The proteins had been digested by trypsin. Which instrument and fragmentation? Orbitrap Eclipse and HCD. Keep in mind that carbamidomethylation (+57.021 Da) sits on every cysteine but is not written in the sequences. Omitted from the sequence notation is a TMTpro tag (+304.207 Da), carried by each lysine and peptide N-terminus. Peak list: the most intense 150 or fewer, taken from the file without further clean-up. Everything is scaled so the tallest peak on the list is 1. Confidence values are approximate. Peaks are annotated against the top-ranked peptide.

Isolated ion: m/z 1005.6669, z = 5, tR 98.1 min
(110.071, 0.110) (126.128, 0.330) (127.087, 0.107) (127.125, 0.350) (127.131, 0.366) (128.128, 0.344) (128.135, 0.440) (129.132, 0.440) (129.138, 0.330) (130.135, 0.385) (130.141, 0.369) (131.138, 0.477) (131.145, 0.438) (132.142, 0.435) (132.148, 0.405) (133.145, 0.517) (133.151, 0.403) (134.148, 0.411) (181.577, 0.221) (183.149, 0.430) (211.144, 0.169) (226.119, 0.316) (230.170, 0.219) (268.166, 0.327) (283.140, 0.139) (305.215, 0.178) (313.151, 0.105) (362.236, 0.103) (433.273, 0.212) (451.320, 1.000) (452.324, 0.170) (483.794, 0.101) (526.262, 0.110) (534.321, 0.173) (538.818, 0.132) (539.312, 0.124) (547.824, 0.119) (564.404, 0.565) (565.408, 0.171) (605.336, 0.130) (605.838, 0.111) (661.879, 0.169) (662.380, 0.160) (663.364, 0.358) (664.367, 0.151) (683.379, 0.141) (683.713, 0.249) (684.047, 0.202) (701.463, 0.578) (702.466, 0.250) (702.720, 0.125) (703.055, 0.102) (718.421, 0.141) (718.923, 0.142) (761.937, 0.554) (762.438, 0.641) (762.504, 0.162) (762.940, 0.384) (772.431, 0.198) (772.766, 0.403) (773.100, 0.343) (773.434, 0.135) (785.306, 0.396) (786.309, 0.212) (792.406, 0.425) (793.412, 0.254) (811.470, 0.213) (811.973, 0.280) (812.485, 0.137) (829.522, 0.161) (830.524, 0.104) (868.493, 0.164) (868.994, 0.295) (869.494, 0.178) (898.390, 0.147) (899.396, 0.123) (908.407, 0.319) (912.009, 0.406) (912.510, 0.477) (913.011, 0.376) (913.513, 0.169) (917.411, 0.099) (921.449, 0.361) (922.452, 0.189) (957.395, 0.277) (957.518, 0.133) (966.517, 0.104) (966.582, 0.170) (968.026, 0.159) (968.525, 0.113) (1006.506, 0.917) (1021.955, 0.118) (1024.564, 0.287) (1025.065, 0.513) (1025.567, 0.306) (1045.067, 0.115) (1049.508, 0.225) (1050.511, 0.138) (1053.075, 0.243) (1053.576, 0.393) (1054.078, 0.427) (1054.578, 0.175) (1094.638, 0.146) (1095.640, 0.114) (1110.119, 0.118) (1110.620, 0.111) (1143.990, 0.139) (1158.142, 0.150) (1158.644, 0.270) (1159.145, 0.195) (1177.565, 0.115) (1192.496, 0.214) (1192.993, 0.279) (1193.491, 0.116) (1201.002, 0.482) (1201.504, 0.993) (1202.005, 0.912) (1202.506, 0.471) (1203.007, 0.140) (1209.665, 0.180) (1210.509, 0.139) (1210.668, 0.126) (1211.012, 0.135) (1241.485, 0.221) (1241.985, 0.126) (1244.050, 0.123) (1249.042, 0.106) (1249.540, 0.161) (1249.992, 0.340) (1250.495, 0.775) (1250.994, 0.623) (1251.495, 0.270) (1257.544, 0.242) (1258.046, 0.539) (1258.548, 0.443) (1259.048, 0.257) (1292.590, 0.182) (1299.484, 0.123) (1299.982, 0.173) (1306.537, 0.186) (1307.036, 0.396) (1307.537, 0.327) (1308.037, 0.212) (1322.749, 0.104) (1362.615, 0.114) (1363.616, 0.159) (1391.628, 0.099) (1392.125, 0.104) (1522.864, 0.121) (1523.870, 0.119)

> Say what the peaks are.
imm H = 110.071, tag reporter = 126.128, tag reporter = 127.125, tag reporter = 127.131, tag reporter = 128.128, tag reporter = 128.135, tag reporter = 129.132, tag reporter = 129.138, tag reporter = 130.135, tag reporter = 130.141, tag reporter = 131.138, tag reporter = 131.145, tag reporter = 132.142, tag reporter = 132.148, tag reporter = 133.145, tag reporter = 133.151, tag reporter = 134.148, internal IP-CO = 183.149, internal IP = 211.144, internal PQ = 226.119, internal PLG = 268.166, internal GPQ = 283.140, intact tag = 305.215, internal PQS = 313.151, b1 = 362.236, b2 = 433.273, y1 = 451.320, y1+i = 452.324, y5^2 = 483.794, internal PQSNV = 526.262, b3 = 534.321, y6-NH3^2 = 539.312, y6^2 = 547.824, y2 = 564.404, y2+i = 565.408, y7^2 = 605.336, y7^2+i = 605.838, y8^2 = 661.879, y8^2+i = 662.380, b4 = 663.364, b4+i = 664.367, y15^3 = 683.379, y15^3+i = 683.713, y15^3+2i = 684.047, y3 = 701.463, y3+i = 702.466, y9^2 = 718.421, y9^2+i = 718.923, y10^2 = 761.937, y10^2+i = 762.438, y10^2+2i = 762.940, y18^3 = 772.431, y18^3+i = 772.766, y18^3+2i = 773.100, y18^3+3i = 773.434, b5 = 792.406, b5+i = 793.412, y11^2 = 811.470, y11^2+i = 811.973, y4 = 829.522, y4+i = 830.524, y12^2 = 868.493, y12^2+i = 868.994, y12^2+2i = 869.494, y13^2 = 912.009, y13^2+i = 912.510, y13^2+2i = 913.011, y13^2+3i = 913.513, b6 = 921.449, b6+i = 922.452, y5 = 966.582, y15^2 = 1024.564, y15^2+i = 1025.065, y15^2+2i = 1025.567, b7 = 1049.508, b7+i = 1050.511, y16^2 = 1053.075, y16^2+i = 1053.576, y16^2+2i = 1054.078, y16^2+3i = 1054.578, y6 = 1094.638, y6+i = 1095.640, y18^2 = 1158.142, y18^2+i = 1158.644, y18^2+2i = 1159.145, b8 = 1177.565, y7 = 1209.665, y7+i = 1210.668, b20-H3PO4^2 = 1249.992, b20-H3PO4^2+i = 1250.495, b20-H3PO4^2+2i = 1250.994, b20-H3PO4^2+3i = 1251.495, b9 = 1292.590, b21-H3PO4^2 = 1306.537, b21-H3PO4^2+i = 1307.036, b21-H3PO4^2+2i = 1307.537, b21-H3PO4^2+3i = 1308.037, y8 = 1322.749, y10 = 1522.864, y10+i = 1523.870

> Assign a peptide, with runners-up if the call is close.
#1 GATEEEQQDS(ph)GS(ph)EPRGDEDDIPLGPQSNVSLLDQHQHLK [99%]